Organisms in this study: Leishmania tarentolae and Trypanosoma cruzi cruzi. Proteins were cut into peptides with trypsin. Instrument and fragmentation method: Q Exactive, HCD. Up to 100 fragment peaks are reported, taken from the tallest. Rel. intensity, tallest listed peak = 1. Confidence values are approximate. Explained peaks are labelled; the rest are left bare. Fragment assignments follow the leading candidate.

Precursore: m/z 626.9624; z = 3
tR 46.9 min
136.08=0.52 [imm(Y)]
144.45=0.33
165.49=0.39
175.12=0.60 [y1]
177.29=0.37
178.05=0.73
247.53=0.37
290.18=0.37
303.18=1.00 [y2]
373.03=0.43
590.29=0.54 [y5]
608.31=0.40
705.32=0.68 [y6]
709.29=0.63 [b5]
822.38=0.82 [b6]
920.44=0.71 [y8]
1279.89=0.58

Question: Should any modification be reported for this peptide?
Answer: Negative.

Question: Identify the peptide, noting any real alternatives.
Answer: RMEEYLHSKDSAEQR [99%]

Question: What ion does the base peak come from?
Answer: That's y2 at m/z 303.18, in other words the last 2 residues (QR), charge 1+.

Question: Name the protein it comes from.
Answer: RESC1/2 CYTH-like domain-containing protein (LtaPh_2206300, A0A640KGE7, Leishmania tarentolae), residues 119 to 133.

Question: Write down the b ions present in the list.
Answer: b5 and b6.